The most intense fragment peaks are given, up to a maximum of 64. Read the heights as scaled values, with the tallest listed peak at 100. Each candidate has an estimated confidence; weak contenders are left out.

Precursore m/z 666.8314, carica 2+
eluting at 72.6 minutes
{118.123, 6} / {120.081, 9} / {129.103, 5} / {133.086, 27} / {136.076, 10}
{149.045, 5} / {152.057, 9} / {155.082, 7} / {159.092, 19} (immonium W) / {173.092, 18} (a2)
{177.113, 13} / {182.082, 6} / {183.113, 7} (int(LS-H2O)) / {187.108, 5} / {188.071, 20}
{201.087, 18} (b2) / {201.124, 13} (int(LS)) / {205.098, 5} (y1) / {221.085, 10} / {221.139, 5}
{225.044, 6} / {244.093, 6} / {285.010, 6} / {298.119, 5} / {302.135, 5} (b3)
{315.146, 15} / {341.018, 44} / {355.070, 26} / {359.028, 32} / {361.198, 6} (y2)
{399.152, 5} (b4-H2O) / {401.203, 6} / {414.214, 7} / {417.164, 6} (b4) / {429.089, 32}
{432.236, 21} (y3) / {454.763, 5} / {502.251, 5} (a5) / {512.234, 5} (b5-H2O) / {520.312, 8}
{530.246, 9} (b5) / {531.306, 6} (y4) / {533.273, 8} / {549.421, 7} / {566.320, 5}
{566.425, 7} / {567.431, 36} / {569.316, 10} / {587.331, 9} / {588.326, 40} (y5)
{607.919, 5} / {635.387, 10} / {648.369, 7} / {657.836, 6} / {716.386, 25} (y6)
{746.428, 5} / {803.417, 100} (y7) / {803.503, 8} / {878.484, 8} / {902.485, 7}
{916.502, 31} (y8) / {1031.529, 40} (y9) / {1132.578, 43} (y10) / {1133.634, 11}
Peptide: AETDLSQGVARW
P(correct): 99%
Modifications: none
Formula: C57H89N17O20
Calculated mass: 1331.6470 Da
Cleavages seen: 10 of 11
Protein's organism: Homo sapiens
Precursor neutral mass: 1331.648 Da

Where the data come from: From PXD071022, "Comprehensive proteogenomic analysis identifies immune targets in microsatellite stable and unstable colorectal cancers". The sample was obtained from Homo sapiens. Sample conditions: material: primary tumor tissue (large intestine); clinical group: colorectal adenocarcinoma; extract: HLA class I peptides (W6/32 immunoprecipitation). Proteolytic digestion was not part of the sample preparation. The experiment used Orbitrap Ascend as its mass spectrometer.